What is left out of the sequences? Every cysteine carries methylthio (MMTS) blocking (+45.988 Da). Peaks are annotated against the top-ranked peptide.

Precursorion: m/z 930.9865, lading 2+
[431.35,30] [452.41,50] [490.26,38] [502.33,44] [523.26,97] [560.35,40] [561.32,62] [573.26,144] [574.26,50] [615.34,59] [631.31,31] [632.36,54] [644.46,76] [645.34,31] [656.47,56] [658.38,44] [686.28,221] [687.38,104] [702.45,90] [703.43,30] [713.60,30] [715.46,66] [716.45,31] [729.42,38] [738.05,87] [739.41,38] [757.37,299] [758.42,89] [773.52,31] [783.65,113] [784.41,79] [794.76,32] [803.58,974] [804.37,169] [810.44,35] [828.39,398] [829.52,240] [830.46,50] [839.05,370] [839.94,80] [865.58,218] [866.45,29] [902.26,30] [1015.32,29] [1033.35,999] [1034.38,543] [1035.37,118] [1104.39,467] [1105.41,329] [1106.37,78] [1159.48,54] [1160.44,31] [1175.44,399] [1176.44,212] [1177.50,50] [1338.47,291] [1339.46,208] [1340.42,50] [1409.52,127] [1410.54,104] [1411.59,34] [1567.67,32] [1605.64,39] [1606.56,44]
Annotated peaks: 523.26 (b_6+) | 560.35 (y_5+) | 631.31 (y_6+) | 658.38 (a_7+) | 686.28 (b_7+) | 687.38 (b_7+ iso1) | 702.45 (y_7+) | 703.43 (y_7+ iso1) | 729.42 (a_8+) | 739.41 (b_8-H2O+) | 757.37 (b_8+) | 758.42 (b_8+ iso1) | 803.58 (y_16++) | 810.44 (b_9-H2O+) | 828.39 (b_9+) | 829.52 (b_9+ iso1) | 839.05 (y_17++) | 865.58 (b_18++ or y_8+) | 1033.35 (y_10+) | 1034.38 (y_10+ iso1) | 1104.39 (y_11+) | 1105.41 (y_11+ iso1) | 1159.48 (b_12+) | 1160.44 (b_12+ iso1) | 1175.44 (y_12+) | 1176.44 (y_12+ iso1) | 1338.47 (y_13+) | 1339.46 (y_13+ iso1) | 1409.52 (y_14+) | 1410.54 (y_14+ iso1) | 1605.64 (y_16+) | 1606.56 (y_16+ iso1)
Sequence: LAAPVAYAAPAYAAHGAYI (0.99)
Mods: none
Molecular formula: C89H129N21O23
Monoisotopic mass: 1859.9570 Da
Protein match: Uncharacterized protein (BEMITA_LOCUS3597, A0A9P0EYA5)
Location: 373-391
Neutral mass: 1859.958 Da
Cleavage: one end was not made by the enzyme
Order not shown by the fragments: L1-A2, P4-V5, P10-Y12, H15-I19

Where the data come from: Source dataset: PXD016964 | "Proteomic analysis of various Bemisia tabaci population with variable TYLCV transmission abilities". The material is from Bemisia tabaci. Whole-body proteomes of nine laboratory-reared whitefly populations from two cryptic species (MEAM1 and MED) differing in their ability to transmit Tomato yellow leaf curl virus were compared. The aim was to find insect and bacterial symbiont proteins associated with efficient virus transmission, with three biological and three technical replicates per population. Conditions of this sample: material: whole adult insects; medium: cotton seedlings. Digest: trypsin. Mass spectrometer: LTQ Orbitrap Velos. MS2 resolution: low (0.5 m/z tolerance).